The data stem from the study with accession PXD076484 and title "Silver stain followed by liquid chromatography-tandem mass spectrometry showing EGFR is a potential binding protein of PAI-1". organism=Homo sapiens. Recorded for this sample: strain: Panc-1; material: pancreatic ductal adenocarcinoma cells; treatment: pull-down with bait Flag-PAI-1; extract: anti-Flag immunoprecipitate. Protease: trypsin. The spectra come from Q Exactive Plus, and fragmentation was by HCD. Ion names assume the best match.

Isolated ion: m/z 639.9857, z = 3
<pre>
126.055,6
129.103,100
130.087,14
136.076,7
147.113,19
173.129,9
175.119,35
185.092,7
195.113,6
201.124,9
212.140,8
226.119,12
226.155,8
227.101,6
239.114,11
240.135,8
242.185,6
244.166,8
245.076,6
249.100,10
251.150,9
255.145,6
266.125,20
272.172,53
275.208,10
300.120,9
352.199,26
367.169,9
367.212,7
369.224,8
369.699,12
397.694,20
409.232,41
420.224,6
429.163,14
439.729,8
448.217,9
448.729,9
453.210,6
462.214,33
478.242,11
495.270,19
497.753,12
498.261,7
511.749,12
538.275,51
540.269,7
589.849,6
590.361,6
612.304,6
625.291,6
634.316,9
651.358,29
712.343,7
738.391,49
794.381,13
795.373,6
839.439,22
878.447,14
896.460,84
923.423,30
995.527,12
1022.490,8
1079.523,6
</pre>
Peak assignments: 175.119: y1 +R | 272.172: y2 +P | 409.232: y3 +H | 538.275: y4 +E | 651.358: y5 +I | 738.391: y6 +S | 369.699: y6(2+) | 839.439: y7 +T | 420.224: y7(2+) | 896.460: y8 +G | 448.729: y8(2+) | 995.527: y9 +V | 712.343: y13(2+) | 367.212: b3 +KTH | 495.270: b4 +Q | 794.381: b7 +PSD | 397.694: b7(2+) | 923.423: b8 +E | 462.214: b8(2+) | 1022.490: b9 +V | 511.749: b9(2+) | 1079.523: b10 +G | 255.145: y2-17 | 878.447: y8-18 | 439.729: y8-18(2+) | 212.140: b2-18 | 478.242: b4-17 | 453.210: b8-18(2+) | 625.291: b12-18(2+) | 634.316: precursor-17(3+) | 173.129: internal SI-28 | 185.092: internal PS | 201.124: internal SI | 226.119: internal QP | 239.114: internal TH | 245.076: internal DE | 266.125: internal HQ | 300.120: internal PSD | 429.163: internal PSDE
ID: KTHQPSDEVGTSIEHPR 99%
Formula: C80H128N26O29
Precursor error: +0.6 ppm
Share of listed intensity explained: 69%
Cleavages seen: 12 of 16
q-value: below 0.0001
Source protein: Ribonucleases P/MRP protein subunit POP1 (POP1, Q99575)
Protein positions: 751-767
Taxon: Homo sapiens
Measured neutral mass: 1916.935 Da
Order taken from the database: K1-H3, P5-D7